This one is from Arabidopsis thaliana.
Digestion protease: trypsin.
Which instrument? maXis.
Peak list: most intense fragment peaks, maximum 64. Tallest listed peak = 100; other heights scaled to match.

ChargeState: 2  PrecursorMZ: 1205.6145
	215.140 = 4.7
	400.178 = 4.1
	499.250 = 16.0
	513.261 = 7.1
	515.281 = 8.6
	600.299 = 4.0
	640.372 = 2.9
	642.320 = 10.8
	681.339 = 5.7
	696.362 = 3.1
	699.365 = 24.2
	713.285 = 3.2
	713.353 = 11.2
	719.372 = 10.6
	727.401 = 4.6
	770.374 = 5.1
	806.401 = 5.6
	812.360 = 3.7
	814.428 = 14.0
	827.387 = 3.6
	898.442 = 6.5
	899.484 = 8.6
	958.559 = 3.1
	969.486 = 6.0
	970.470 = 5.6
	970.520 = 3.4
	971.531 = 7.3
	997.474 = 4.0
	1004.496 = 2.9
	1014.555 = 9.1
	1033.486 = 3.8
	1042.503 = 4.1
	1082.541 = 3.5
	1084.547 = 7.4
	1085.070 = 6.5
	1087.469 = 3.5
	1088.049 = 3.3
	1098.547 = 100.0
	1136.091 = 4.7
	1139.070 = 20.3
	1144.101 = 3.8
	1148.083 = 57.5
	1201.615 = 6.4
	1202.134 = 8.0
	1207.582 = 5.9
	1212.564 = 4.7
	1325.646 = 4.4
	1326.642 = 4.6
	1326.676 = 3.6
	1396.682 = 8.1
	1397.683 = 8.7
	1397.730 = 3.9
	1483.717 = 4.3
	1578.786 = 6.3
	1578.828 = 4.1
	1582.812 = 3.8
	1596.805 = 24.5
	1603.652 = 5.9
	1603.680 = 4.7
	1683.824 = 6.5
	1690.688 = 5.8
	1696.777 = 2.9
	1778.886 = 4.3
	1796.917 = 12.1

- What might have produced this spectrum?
  SVAQQQAGGAADQLASLSLGDNIVP (99%)

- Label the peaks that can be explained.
  * 215.140 = y2
* 642.320 = b6
* 713.353 = b7
* 727.401 = y7
* 770.374 = b8
* 814.428 = y8
* 827.387 = b9
* 898.442 = b10
* 969.486 = b11
* 1014.555 = y10
* 1212.564 = b13
* 1325.646 = b14
* 1326.642 = b14 13C
* 1396.682 = b15
* 1397.683 = b15 13C
* 1483.717 = b16
* 1578.786 = b17-H2O
* 1596.805 = b17
* 1683.824 = b18
* 1778.886 = b19-H2O
* 1796.917 = b19

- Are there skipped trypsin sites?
  Missed sites: 0.